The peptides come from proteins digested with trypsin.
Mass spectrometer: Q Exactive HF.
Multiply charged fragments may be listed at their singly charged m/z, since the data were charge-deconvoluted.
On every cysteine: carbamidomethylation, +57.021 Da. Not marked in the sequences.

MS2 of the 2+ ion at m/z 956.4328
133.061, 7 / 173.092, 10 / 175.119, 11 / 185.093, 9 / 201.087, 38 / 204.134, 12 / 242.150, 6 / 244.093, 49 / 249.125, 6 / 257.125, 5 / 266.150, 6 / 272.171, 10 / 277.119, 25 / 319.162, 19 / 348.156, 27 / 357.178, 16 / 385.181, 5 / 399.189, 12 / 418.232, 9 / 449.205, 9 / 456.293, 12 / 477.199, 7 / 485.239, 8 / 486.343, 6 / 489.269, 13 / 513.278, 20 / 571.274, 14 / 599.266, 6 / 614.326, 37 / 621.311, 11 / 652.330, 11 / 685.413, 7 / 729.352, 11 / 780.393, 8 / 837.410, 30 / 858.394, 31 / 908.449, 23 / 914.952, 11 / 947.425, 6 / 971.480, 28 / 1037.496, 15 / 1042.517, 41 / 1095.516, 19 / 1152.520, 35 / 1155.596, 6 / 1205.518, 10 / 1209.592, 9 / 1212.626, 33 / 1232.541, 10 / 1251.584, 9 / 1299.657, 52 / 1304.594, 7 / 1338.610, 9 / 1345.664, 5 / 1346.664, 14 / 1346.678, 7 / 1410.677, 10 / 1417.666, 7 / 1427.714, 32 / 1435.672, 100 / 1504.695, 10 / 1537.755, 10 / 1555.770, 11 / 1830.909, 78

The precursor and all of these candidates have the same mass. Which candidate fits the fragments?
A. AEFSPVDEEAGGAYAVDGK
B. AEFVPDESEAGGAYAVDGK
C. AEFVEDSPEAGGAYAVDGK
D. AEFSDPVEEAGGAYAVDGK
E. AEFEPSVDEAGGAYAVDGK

Best fit: E

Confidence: 0.99
Marked peaks: 173.092 = a2 | 201.087 = b2 | 204.134 = y2 | 257.125 = int(AGGA) | 319.162 = y3 | 348.156 = b3 | 399.189 = int(PSVD) | 418.232 = y4 | 449.205 = a4 | 477.199 = b4 | 489.269 = y5 | 599.266 = int(PSVDEA) | 652.330 = y6 | 780.393 = y8 | 837.410 = y9 | 908.449 = y10 | 947.425 = p-H2O++ | 1037.496 = y11 | 1152.520 = y12 | 1251.584 = y13 | 1338.610 = y14 | 1417.666 = y15-H2O | 1435.672 = y15